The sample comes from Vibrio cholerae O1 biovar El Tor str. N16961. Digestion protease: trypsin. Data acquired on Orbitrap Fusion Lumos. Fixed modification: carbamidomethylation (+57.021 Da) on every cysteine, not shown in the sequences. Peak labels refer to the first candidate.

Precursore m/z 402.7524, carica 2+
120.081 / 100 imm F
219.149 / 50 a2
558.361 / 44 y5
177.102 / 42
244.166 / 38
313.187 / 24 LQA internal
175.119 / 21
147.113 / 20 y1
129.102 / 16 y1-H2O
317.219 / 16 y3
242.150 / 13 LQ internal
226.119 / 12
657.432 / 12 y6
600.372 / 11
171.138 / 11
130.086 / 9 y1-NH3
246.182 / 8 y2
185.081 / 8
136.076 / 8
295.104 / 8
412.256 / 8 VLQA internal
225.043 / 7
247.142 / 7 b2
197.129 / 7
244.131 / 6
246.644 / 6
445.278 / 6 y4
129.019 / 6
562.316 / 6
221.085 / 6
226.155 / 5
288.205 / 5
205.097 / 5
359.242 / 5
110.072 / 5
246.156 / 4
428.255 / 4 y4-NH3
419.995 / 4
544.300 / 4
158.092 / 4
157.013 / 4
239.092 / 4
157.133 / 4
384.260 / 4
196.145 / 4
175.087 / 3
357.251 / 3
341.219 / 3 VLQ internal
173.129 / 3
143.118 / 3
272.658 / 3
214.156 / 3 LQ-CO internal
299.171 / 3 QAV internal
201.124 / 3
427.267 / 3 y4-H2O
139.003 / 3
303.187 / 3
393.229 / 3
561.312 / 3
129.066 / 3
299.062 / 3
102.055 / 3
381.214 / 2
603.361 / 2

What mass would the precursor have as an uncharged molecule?
Applying (m/z − 1.00728) × 2 yields 803.490 Da.

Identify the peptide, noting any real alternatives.
FVLQAVK (99%)

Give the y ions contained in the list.
y1, y2, y3, y4, y5 and y6.

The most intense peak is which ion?
That's imm F at m/z 120.081, in other words the immonium ion of phenylalanine.

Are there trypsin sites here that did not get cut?
No site was missed.

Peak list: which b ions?
b2.